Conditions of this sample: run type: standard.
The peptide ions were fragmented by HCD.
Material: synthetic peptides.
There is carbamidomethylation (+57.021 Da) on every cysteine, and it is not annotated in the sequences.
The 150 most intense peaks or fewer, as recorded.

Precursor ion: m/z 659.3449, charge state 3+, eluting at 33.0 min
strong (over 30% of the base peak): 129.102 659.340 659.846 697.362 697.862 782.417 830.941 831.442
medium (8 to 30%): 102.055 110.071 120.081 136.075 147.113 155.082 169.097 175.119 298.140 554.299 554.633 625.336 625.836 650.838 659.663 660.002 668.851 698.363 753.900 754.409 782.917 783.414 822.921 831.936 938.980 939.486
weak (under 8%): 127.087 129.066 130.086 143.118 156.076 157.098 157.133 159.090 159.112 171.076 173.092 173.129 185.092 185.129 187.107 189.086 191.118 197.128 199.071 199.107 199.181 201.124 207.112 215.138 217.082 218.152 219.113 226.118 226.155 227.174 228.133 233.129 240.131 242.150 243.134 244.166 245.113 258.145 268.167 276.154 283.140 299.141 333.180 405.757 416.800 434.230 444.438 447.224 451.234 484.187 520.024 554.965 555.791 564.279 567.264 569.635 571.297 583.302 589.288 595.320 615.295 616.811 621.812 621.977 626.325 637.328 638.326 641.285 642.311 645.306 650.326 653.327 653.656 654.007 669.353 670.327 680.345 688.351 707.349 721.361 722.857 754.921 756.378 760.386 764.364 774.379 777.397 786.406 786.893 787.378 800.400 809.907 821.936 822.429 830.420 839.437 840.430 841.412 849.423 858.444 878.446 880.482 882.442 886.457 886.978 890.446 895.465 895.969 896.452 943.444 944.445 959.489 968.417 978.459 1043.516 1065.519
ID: VSEPGLGSPSGLRTNFTTR, near certain
Modified residues: none; Mass error: +0.3 ppm; Cleavages seen: 11 of 18
Peaks accounted for: 102.055 -> imm(E), 120.081 -> imm(F), 127.087 -> internal PG-CO, 155.082 -> internal PG, 157.098 -> internal SP-CO, 159.112 -> a2, 169.097 -> b2-H2O, 175.119 -> y1, 185.092 -> internal SP, 187.107 -> b2, 189.086 -> internal SE-CO, 199.071 -> internal SE-H2O, 217.082 -> internal SE, 228.133 -> internal GLG, 258.145 -> internal LGS, 268.167 -> internal PGL, 298.140 -> b3-H2O, 299.141 -> b3-H2O 13C, 554.299 -> y16+++, 554.633 -> y16+++ 13C, 554.965 -> y16+++ 13C2, 583.302 -> b6, 625.336 -> y11++, 625.836 -> y11++ 13C, 626.325 -> y18+++, 638.326 -> y5, 659.340 -> parent+++, 668.851 -> y12++, 669.353 -> y12++ 13C, 688.351 -> y13-H2O++, 697.362 -> y13++, 697.862 -> y13++ 13C, 698.363 -> y13++ 13C2, 721.361 -> y6-H2O, 753.900 -> y14++, 782.417 -> y15++, 782.917 -> y15++ 13C, 783.414 -> y15++ 13C2, 821.936 -> y16-H2O++, 822.429 -> y16-NH3++, 830.941 -> y16++, 831.442 -> y16++ 13C, 831.936 -> y16++ 13C2, 878.446 -> y7-NH3, 886.457 -> y17-H2O++, 895.465 -> y7, 938.980 -> y18++, 939.486 -> y18++ 13C